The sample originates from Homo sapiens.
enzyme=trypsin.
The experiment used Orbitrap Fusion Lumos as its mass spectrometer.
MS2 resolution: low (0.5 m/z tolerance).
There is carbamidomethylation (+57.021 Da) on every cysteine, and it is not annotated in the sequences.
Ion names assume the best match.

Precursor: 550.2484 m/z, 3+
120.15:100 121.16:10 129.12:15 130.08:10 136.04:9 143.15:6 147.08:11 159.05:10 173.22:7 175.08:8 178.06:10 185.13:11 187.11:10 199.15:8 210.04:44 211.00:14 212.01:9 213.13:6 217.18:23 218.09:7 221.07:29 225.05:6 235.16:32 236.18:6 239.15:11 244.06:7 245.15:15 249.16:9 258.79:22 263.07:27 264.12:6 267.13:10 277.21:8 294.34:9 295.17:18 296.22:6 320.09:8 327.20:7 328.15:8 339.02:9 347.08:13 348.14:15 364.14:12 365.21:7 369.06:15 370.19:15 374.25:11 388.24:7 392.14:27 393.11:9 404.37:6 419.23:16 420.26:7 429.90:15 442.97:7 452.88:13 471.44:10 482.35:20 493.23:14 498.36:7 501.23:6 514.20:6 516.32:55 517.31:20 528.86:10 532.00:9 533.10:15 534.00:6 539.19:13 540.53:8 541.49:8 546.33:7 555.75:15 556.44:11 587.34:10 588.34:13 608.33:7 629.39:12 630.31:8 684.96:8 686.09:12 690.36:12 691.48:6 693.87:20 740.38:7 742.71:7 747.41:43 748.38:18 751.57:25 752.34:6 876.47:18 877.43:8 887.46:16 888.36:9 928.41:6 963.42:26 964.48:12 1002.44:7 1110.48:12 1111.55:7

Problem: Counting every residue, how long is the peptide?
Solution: Residues: 15.

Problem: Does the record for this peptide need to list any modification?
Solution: Yes, namely oxidation on M1.

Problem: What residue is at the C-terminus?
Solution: The residue is lysine (K).

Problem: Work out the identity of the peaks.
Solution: 147.08 -> y1 | 392.14 -> y3 | 751.57 -> y14(2+) | 588.34 -> b6 | 629.39 -> b12(2+) | 129.12 -> y1-18 | 374.25 -> y3-18 | 187.11 -> b2-18 | 498.36 -> b10-18(2+) | 120.15 -> a1 | 393.11 -> y3 iso1

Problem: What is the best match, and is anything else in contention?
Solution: M[Oxidation]GKPSAPQEAEDNMK [85%]